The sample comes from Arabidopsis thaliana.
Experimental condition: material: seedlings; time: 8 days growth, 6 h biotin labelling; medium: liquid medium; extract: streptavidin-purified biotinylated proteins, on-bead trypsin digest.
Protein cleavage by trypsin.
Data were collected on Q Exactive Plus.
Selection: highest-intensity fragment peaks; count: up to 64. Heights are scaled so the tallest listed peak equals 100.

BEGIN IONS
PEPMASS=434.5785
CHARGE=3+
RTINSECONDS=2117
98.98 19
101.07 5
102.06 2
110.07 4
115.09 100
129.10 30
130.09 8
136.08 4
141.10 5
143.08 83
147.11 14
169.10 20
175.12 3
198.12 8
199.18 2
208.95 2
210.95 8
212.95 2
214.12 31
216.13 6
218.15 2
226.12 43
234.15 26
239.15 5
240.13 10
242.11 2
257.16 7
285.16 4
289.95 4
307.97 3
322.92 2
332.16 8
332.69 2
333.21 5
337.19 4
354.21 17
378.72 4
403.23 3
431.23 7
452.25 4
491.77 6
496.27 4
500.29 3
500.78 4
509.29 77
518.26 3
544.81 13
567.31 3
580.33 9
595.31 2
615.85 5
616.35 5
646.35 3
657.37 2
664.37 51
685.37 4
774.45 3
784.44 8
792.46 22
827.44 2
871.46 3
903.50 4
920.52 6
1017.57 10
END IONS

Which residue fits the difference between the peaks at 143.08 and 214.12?
The distance between the peaks is 71.04, which fits the residue mass of alanine (A), 71.04.

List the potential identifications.
AAAAPQKPAYVSK (prob. 99%)

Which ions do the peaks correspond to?
101.07 imm. Q
115.09 a2
129.10 y1-H2O
130.09 y1-NH3
136.08 imm. Y
141.10 int. AP-CO
143.08 b2
147.11 y1
169.10 int. AP
198.12 int. PQ-CO
214.12 b3
216.13 y2-H2O
226.12 int. PQ
234.15 y2
240.13 int. AAP
257.16 a4
285.16 b4
332.16 int. PAY
332.69 y6++
333.21 y3
354.21 int. PQK
431.23 int. PAYV
452.25 y8-NH3++
496.27 y4
500.29 y9-H2O++
500.78 y9-NH3++
509.29 y9++
518.26 int. PAYVS
544.81 y10++
567.31 y5
580.33 y11++
615.85 y12++
616.35 y12++ M+1
646.35 y6-H2O
664.37 y6
685.37 int. PQKPAY
774.45 y7-H2O
792.46 y7
903.50 y8-NH3
920.52 y8
1017.57 y9

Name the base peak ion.
The ion observed at m/z 115.09 is a2. It represents the first 2 residues (AA), charge 1+, minus CO.